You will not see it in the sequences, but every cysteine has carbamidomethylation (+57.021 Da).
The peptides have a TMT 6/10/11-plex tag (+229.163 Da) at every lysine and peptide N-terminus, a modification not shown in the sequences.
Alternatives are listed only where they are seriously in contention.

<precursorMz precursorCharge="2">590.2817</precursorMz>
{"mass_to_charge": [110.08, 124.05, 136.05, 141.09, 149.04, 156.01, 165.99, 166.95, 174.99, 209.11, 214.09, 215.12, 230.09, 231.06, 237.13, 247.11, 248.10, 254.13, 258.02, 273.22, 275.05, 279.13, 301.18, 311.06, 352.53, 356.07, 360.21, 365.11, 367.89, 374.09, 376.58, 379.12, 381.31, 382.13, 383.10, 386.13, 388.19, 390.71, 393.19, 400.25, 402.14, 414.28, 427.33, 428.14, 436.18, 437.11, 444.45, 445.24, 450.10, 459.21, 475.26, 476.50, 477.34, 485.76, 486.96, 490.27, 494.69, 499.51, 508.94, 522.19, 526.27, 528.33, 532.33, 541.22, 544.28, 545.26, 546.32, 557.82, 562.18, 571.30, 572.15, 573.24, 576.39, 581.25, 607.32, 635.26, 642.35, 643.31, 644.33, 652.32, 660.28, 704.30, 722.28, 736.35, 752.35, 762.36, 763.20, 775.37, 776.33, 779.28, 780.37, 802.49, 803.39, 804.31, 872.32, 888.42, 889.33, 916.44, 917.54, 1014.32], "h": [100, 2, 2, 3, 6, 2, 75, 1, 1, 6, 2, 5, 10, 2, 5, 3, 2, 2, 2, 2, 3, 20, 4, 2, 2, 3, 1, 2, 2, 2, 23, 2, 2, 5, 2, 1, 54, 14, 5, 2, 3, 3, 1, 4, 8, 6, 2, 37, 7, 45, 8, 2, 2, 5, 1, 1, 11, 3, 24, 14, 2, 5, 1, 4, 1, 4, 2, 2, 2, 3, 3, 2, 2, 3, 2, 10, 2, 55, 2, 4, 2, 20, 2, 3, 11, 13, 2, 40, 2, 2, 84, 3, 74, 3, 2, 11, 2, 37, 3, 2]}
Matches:
  YELS(+79.97)VIM(+15.99) [0.50]
  YEIS(+79.97)VLM(+15.99) [0.50]
Mass alone cannot separate the I and L versions.
Observed mass: 1178.549 Da
Annotated peaks (top candidate):
ion	m/z
y1	165.99
b5-H3PO4	803.39
b6-H3PO4	916.44
b4-H3PO4	704.30
y2	279.13
b2	522.19
b3	635.26
b1	393.19
y4	545.26
p-H2O++	581.25
b4	802.49
b5-H3PO4 13C	804.31
b6-H3PO4 13C	917.54
y4 13C	546.32

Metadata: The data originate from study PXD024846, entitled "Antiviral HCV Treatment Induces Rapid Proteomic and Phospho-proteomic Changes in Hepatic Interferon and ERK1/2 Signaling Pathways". Sample: Homo sapiens. Recorded for this sample: material: liver biopsy; clinical group: chronic hepatitis C virus infection; treatment: before and after direct-acting antiviral therapy mixed in TMT plex. Acquisition was done on Orbitrap Fusion. The fragment scans are low resolution (about ±0.5 m/z).